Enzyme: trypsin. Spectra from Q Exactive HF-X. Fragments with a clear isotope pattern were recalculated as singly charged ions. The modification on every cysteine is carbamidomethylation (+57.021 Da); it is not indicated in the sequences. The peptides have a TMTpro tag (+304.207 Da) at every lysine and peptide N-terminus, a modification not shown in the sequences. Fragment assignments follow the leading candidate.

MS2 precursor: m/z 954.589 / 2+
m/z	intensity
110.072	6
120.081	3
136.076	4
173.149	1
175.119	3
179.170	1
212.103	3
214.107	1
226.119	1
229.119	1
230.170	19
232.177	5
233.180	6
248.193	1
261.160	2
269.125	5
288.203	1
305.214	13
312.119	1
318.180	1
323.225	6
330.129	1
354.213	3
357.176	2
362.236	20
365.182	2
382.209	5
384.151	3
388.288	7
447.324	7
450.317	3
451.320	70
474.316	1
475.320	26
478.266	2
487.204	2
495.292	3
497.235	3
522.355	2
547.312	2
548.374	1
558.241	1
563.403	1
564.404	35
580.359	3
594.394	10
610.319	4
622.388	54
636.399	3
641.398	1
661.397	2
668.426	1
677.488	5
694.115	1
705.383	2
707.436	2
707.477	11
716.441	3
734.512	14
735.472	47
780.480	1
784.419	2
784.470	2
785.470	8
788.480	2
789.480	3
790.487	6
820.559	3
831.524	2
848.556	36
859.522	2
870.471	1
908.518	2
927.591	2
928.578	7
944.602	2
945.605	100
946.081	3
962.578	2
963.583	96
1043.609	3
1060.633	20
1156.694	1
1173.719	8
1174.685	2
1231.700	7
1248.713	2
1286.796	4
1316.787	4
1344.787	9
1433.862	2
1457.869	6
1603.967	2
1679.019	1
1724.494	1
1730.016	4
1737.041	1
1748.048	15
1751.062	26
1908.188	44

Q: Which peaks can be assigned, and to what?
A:
451.320 → y1
564.404 → y2
677.488 → y3
734.512 → y4
945.605 → y6
1173.719 → y8
1286.796 → y9
1433.862 → y10
362.236 → b1
475.320 → b2
622.388 → b3
735.472 → b4
848.556 → b5
963.583 → b6
1060.633 → b7
1174.685 → b8
1231.700 → b9
1344.787 → b10
1457.869 → b11
831.524 → y5-17
928.578 → y6-17
1043.609 → y7-17
1156.694 → y8-17
447.324 → a2
594.394 → a3
707.477 → a4
820.559 → a5
1316.787 → a10
946.081 → precursor-17^2+
1908.188 → precursor
212.103 → internal PN
229.119 → internal ID
261.160 → internal LF
269.125 → internal PNG
382.209 → internal PNGI
384.151 → internal DPNG
495.292 → internal PNGII
120.081 → immonium F
305.214 → intact tag

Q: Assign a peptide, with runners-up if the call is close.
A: GLFIIDPNGIIK (0.90)

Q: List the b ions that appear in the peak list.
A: b1, b2, b3, b4, b5, b6, b7, b8, b9, b10 and b11.

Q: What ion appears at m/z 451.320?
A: At m/z 451.320 the ion is y1, which denotes the last residue (K), charge 1+.

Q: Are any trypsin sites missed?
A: No missed cleavages.

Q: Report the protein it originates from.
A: Thioredoxin-dependent peroxide reductase, mitochondrial (PRDX3, A0A9F2QC88), residues 187 to 198.